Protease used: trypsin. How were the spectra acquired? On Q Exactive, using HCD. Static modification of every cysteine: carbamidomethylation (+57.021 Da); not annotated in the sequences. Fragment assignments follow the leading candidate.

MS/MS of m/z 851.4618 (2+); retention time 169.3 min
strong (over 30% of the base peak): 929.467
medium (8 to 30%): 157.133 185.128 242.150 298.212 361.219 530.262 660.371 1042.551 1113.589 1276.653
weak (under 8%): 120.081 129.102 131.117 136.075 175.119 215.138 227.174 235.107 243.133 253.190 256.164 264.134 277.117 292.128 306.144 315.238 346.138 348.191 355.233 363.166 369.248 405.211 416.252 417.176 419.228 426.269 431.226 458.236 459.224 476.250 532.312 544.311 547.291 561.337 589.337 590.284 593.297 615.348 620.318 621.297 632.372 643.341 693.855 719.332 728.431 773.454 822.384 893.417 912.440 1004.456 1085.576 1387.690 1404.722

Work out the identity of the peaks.
m/z 175.119: y1
m/z 361.219: y3
m/z 719.332: y6
m/z 929.467: y8
m/z 1042.551: y9
m/z 1113.589: y10
m/z 1276.653: y11
m/z 1404.722: y12
m/z 185.128: b2
m/z 298.212: b3
m/z 426.269: b4
m/z 589.337: b5
m/z 660.371: b6
m/z 773.454: b7
m/z 912.440: y8-NH3
m/z 1387.690: y12-NH3
m/z 693.855: y12-H2O²⁺
m/z 643.341: b6-NH3
m/z 157.133: a2
m/z 561.337: a5
m/z 632.372: a6
m/z 227.174: internal-LL
m/z 235.107: internal-YA
m/z 242.150: internal-LQ
m/z 264.134: internal-QY-CO
m/z 292.128: internal-QY
m/z 348.191: internal-YAL
m/z 355.233: internal-LLQ
m/z 363.166: internal-QYA
m/z 405.211: internal-LQY
m/z 476.250: internal-LQYA
m/z 136.075: Y immonium

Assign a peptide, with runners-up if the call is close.
ALLQYALPIDNESVR, confident

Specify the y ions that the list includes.
y1, y3, y6, y8, y9, y10, y11 and y12.

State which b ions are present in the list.
b2, b3, b4, b5, b6 and b7.

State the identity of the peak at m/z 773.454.
The peak at m/z 773.454 belongs to b7, i.e. the first 7 residues (ALLQYAL), charge 1+.